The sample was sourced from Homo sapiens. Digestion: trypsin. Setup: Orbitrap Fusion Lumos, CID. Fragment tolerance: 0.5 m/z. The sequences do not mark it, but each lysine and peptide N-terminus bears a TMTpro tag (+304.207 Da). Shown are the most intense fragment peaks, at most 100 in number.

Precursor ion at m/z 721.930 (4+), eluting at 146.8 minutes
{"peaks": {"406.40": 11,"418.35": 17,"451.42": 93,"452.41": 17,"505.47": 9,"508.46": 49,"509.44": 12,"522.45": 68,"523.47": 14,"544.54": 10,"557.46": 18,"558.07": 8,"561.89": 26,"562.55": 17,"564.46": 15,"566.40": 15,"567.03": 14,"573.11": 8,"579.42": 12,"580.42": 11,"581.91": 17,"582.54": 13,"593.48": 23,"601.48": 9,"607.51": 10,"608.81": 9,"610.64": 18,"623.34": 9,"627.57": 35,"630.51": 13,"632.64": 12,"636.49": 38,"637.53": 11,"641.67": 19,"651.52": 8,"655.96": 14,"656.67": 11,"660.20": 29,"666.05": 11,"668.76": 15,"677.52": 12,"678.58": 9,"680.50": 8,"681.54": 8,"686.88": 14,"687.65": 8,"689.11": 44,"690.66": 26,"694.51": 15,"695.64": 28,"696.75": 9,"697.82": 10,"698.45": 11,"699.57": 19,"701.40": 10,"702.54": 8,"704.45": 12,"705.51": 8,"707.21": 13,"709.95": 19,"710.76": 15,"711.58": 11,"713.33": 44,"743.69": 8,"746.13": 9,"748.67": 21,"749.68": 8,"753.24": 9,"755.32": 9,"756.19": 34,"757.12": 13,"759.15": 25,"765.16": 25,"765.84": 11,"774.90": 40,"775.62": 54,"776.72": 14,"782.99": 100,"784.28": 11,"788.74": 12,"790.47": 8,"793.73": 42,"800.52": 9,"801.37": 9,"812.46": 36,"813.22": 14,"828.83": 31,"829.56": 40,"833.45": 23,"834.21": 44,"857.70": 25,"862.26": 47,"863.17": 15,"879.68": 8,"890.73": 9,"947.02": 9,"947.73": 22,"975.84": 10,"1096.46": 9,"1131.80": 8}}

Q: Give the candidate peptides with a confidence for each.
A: TPPPELLQTLTAVGGIGQLTAAK
Chance of being right: 0.99

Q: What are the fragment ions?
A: 406.40 b1+, 451.42 y1+, 452.41 y1+ iso1, 522.45 y2+, 523.47 y2+ iso1, 593.48 y3+, 660.20 y11++, 680.50 b4-NH3+, 694.51 y4+, 695.64 y12++, 746.13 y13++, 748.67 b11++, 784.28 b12++, 862.26 b14++, 890.73 b15++, 975.84 b17++, 1096.46 b19++

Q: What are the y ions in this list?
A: y1, y2, y3, y4, y11, y12 and y13.